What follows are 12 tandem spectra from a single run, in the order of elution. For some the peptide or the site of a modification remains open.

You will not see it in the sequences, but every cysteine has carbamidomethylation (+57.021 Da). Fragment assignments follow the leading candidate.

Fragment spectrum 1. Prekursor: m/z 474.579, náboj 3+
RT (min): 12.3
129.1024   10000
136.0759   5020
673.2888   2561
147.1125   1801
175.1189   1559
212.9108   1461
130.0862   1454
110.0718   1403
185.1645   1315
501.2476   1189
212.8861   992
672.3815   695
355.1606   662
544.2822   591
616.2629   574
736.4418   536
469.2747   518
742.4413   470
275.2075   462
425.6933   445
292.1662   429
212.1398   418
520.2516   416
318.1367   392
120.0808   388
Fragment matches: none made
Putative IDs: no confident match

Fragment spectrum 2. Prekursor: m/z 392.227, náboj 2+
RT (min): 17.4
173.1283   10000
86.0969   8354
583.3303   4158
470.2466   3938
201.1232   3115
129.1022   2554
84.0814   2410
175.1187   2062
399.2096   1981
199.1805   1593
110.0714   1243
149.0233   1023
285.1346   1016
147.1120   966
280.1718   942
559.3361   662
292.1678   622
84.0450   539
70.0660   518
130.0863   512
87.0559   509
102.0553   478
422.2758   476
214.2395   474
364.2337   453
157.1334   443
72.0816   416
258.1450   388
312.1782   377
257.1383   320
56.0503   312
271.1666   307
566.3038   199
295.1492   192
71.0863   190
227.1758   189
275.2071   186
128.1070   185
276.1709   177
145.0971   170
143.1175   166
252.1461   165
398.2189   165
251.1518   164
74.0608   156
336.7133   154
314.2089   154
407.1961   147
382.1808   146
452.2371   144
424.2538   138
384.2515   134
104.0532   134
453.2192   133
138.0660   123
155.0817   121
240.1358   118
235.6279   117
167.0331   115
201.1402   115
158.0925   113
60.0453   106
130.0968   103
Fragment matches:
* 60.0453 = a1
* 86.0969 = immonium L/I
* 110.0714 = immonium H
* 158.0925 = y1-17
* 173.1283 = a2
* 175.1187 = y1
* 199.1805 = internal LL-28
* 201.1232 = b2
* 227.1758 = internal LL
* 235.6279 = y4(2+)
* 292.1678 = y5(2+)
* 295.1492 = y2-17
* 312.1782 = y2
* 314.2089 = b3
* 382.1808 = y3-17
* 399.2096 = y3
* 452.2371 = y4-18
* 453.2192 = y4-17
* 470.2466 = y4
* 566.3038 = y5-17
* 583.3303 = y5
Putative IDs: {"SLLASHR": "fair"}

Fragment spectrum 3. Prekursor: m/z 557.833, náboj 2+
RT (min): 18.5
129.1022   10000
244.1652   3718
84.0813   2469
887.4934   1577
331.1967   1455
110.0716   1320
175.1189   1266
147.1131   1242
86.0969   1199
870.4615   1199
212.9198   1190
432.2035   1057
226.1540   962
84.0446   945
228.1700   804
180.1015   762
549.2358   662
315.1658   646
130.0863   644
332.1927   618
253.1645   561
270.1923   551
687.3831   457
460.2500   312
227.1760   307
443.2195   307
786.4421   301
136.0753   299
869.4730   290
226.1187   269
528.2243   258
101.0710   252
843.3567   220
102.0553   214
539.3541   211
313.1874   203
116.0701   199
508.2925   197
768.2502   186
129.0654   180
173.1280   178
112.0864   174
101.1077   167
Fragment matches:
* 84.0446 = immonium Q-17
* 84.0813 = immonium K-17
* 86.0969 = immonium L/I
* 101.0710 = immonium Q
* 101.1077 = immonium K
* 129.1022 = y1-18
* 130.0863 = y1-17
* 147.1131 = y1
* 228.1700 = b2
* 313.1874 = internal IQA
* 315.1658 = y3-17
* 332.1927 = y3
* 443.2195 = y4-17
* 460.2500 = y4
* 508.2925 = y9(2+)
* 687.3831 = y6
* 786.4421 = y7
* 869.4730 = y8-18
* 870.4615 = y8-17
* 887.4934 = y8
Putative IDs: {"VKTVNIQANK": "firm"}

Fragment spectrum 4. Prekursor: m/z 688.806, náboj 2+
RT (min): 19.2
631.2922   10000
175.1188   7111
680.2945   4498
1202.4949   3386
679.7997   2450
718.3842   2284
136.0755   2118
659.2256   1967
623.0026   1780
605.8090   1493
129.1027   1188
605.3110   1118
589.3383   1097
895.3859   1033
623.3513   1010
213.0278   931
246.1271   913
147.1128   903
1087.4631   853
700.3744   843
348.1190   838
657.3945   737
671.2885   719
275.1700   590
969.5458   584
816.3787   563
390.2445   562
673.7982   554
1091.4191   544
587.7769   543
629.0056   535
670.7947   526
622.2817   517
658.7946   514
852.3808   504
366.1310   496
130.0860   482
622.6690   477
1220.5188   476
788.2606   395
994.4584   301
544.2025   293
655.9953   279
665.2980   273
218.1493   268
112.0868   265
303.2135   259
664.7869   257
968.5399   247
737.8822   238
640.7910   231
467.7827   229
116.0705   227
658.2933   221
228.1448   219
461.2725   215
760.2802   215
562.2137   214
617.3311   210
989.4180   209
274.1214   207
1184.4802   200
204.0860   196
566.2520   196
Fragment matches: none made
Putative IDs: none found

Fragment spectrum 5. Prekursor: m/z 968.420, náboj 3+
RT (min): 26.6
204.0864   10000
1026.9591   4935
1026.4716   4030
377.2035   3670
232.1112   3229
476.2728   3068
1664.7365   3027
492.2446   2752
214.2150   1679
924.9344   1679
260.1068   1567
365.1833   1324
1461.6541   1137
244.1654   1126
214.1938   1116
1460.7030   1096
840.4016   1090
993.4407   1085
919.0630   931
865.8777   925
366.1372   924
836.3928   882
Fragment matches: none made
Putative IDs: none found

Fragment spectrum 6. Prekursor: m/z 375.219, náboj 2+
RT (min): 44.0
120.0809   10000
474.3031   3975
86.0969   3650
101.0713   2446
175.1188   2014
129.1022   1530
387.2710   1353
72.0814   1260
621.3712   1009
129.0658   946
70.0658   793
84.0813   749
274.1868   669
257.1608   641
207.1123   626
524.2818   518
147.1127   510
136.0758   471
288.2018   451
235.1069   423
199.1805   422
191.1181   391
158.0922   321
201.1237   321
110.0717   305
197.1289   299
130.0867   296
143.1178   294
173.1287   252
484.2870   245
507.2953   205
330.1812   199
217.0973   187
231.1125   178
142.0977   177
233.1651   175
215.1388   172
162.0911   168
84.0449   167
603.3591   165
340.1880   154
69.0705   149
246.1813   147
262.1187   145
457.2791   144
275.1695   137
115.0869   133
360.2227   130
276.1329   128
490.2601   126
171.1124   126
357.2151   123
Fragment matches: none made
Putative IDs: no peptide assigned

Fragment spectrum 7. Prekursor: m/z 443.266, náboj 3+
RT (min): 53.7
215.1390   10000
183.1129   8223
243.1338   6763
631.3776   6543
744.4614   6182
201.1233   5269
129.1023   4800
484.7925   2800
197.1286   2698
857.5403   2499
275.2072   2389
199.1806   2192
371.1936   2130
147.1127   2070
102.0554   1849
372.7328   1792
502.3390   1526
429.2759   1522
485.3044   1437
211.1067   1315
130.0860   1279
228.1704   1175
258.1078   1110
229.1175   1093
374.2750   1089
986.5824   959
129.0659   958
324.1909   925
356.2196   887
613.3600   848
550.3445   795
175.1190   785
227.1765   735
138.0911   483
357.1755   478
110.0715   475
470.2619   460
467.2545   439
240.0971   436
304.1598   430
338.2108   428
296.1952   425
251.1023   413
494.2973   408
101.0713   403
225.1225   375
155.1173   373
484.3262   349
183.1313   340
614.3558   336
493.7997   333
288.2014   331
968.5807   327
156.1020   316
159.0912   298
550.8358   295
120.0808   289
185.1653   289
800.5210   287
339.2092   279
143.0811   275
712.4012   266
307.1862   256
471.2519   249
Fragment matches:
* 102.0554 = immonium E
* 129.1023 = y1-18
* 130.0860 = y1-17
* 147.1127 = y1
* 201.1233 = a2
* 211.1067 = b2-18
* 229.1175 = b2
* 324.1909 = b3-18
* 356.2196 = internal LLE
* 372.7328 = y6(2+)
* 429.2759 = y7(2+)
* 471.2519 = b4
* 484.7925 = y8-18(2+)
* 493.7997 = y8(2+)
* 494.2973 = y8(2+) M+1
* 550.3445 = y9(2+)
* 744.4614 = y6
* 857.5403 = y7
* 968.5807 = y8-18
* 986.5824 = y8
Putative IDs: {"DLLEIEKLLNK": "fair"}

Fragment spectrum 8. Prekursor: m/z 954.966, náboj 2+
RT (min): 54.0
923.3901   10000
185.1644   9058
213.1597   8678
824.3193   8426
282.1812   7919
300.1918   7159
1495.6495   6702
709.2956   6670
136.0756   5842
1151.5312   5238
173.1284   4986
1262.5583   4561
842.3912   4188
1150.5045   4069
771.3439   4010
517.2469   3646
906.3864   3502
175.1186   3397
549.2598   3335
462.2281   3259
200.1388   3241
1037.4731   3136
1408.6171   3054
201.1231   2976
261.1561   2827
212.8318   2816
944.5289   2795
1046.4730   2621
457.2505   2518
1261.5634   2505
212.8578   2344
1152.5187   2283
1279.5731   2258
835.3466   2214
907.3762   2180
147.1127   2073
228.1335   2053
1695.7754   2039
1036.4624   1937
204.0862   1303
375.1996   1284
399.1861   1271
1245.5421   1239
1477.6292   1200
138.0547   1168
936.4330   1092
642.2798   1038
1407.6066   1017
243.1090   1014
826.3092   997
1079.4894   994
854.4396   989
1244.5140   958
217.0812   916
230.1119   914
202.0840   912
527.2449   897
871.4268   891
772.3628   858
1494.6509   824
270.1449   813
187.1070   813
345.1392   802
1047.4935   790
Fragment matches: none made
Putative IDs: not identified

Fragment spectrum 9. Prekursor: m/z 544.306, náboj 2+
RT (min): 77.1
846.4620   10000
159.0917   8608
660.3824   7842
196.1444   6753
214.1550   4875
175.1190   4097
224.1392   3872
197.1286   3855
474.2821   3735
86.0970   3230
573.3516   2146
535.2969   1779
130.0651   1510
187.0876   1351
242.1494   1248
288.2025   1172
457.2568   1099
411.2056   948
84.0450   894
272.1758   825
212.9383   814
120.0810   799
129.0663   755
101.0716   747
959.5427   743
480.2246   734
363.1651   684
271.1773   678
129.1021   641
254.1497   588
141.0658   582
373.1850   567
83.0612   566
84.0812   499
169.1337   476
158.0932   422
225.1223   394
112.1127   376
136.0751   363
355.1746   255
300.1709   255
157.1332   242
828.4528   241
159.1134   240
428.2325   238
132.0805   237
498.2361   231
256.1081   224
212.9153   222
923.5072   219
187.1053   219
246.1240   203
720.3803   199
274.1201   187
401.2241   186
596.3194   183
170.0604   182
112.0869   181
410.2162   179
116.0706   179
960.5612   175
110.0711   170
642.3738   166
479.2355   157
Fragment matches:
* 86.0970 = immonium L/I
* 101.0716 = a2
* 112.0869 = immonium R-17
* 120.0810 = immonium F
* 129.0663 = b2
* 158.0932 = y1-17
* 159.0917 = immonium W
* 175.1190 = y1
* 214.1550 = a3
* 224.1392 = b3-18
* 242.1494 = b3
* 272.1758 = internal LW-28
* 300.1709 = internal LW
* 410.2162 = b4-18
* 428.2325 = b4
* 535.2969 = p-18(2+)
* 660.3824 = y6
* 846.4620 = y7
* 959.5427 = y8
Putative IDs: {"AGLWFIPAGR": "tentative"}

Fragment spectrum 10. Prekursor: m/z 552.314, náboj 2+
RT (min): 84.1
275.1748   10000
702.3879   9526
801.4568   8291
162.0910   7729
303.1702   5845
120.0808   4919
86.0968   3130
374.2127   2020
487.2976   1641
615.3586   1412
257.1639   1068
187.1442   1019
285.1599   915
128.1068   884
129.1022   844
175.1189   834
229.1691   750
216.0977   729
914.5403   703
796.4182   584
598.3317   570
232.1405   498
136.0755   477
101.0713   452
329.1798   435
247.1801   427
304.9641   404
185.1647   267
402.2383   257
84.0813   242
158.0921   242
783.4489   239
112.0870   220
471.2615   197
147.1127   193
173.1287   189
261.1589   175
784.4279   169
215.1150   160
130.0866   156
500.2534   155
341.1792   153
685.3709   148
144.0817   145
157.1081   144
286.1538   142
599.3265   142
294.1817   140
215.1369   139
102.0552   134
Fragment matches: none made
Putative IDs: unassigned

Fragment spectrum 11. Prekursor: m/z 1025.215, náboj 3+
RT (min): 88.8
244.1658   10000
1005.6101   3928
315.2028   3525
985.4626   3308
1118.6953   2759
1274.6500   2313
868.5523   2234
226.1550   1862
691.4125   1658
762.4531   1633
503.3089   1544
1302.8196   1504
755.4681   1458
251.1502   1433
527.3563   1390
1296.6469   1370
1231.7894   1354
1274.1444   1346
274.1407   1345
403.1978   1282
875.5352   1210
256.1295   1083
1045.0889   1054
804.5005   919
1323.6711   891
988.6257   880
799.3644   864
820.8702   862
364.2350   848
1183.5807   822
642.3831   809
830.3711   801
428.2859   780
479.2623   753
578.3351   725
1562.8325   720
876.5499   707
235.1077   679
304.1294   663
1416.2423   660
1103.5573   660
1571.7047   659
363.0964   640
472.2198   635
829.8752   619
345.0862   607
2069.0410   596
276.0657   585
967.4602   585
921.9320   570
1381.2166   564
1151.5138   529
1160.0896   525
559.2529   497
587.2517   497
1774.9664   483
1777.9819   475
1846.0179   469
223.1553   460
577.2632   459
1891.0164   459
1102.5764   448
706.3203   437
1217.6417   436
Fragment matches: none made
Putative IDs: no confident match

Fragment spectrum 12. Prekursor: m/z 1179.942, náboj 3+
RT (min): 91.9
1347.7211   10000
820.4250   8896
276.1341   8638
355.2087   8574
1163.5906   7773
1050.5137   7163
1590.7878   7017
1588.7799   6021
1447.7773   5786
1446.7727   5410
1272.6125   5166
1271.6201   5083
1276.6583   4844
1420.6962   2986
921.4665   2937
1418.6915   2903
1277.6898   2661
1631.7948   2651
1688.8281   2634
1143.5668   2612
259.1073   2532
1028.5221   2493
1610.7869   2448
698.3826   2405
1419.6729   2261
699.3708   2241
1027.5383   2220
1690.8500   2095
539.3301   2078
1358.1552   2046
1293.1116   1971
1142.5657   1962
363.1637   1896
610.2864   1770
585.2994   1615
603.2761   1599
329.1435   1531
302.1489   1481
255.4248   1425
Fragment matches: none made
Putative IDs: no confident match

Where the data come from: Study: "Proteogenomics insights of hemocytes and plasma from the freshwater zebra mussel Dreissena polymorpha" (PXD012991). organism=Dreissena polymorpha. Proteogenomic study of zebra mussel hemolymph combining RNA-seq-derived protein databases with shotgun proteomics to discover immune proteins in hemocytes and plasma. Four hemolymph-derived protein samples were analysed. Enzyme used for proteolysis: trypsin. Spectra from Q Exactive.